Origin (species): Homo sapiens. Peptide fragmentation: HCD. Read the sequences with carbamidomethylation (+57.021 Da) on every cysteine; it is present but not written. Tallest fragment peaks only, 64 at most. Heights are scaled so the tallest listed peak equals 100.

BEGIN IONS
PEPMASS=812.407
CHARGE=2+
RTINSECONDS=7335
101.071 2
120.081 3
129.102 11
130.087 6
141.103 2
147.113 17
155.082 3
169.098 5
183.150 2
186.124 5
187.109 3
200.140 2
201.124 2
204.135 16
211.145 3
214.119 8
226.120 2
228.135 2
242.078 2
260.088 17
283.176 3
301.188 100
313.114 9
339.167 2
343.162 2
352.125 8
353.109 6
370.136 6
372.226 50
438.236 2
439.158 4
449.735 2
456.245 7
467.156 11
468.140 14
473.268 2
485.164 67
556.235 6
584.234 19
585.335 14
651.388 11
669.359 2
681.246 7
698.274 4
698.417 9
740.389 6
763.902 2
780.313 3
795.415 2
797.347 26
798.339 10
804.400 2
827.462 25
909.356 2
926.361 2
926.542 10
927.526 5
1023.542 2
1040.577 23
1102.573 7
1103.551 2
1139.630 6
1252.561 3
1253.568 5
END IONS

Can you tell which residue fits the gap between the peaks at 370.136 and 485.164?
Gap: 115.028 | Match: aspartate (D) | Residue mass: 115.027

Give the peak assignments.
147.113 (y1), 204.135 (y2), 301.188 (y3), 372.226 (y4), 585.335 (y6), 698.417 (y7), 827.462 (y8), 926.542 (y9), 1040.577 (y10), 1139.630 (y11), 313.114 (b3), 370.136 (b4), 485.164 (b5), 584.234 (b6), 698.274 (b7), 797.347 (b8), 129.102 (y1-H2O), 130.087 (y1-NH3), 186.124 (y2-H2O), 187.109 (y2-NH3), 283.176 (y3-H2O), 1023.542 (y10-NH3), 352.125 (b4-H2O), 353.109 (b4-NH3), 467.156 (b5-H2O), 468.140 (b5-NH3), 681.246 (b7-NH3), 780.313 (b8-NH3), 909.356 (b9-NH3), 556.235 (a6), 141.103 (internal-AP-CO), 155.082 (internal-PG), 169.098 (internal-AP), 200.140 (internal-IN-CO), 214.119 (internal-VN), 226.120 (internal-APG), 228.135 (internal-IN), 242.078 (internal-SGD-H2O), 260.088 (internal-SGD), 343.162 (internal-NVE), 456.245 (internal-NVEI), 101.071 (immonium Q)

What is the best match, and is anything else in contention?
- (-17.03)-QNSGDVNVEINVAPGK - high, 99%

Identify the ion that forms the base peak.
The peak at m/z 301.188 comes from y3, that is, the last 3 residues (PGK), charge 1+.

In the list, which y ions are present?
y1, y2, y3, y4, y6, y7, y8, y9, y10 and y11.

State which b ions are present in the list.
b3, b4, b5, b6, b7 and b8.

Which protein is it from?
Keratin, type I cytoskeletal 9 (KRT9, P35527), residues 302 to 317.